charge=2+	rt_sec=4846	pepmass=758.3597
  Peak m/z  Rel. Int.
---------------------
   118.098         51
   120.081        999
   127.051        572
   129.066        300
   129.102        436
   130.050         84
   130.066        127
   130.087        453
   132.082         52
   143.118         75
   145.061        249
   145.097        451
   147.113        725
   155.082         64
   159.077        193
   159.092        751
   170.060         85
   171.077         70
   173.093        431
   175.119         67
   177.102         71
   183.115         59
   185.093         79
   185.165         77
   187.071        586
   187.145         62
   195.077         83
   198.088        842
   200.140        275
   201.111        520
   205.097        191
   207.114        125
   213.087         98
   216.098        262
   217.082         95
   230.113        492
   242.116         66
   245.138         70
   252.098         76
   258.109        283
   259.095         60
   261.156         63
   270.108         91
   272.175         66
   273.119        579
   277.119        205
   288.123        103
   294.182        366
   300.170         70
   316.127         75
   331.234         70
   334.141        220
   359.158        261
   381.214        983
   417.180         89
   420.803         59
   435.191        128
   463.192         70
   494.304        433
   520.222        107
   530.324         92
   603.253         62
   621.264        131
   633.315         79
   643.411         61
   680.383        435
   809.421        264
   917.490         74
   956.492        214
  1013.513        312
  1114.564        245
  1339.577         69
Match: [+43.0058]-TAGETGFEWISFK, probability 0.90
Chemical formula: C70H98N16O22
Theoretical neutral mass: 1514.7042 Da
Error: +0.5 ppm
Explained intensity: 67%
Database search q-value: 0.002
Observed mass: 1514.705 Da
Order taken from the database: none
Annotated peaks: 120.081 Imm-F, 129.066 int. AG, 129.102 y(1)-H2O, 130.087 y(1)-NH3, 145.061 b(1), 147.113 y(1), 159.077 int. TG, 159.092 Imm-W, 177.102 int. GF-CO, 187.071 int. GE, 198.088 b(2)-H2O, 205.097 int. GF, 216.098 b(2), 258.109 int. AGE, 272.175 int. WI-CO, 273.119 b(3), 277.119 int. FE, 294.182 y(2), 300.170 int. WI, 316.127 int. EW, 334.141 int. GFE, 359.158 int. AGET, 381.214 y(3), 435.191 int. ETGF, 494.304 y(4), 520.222 int. GFEW, 680.383 y(5), 809.421 y(6), 956.492 y(7), 1013.513 y(8), 1114.564 y(9)

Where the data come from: The sample under study is from Arabidopsis thaliana. Sample details: strain: Col-0; genotype: wild type; extract: heat-stable protein fraction. Digestion was done with trypsin. Measured on Q Exactive HF (HCD).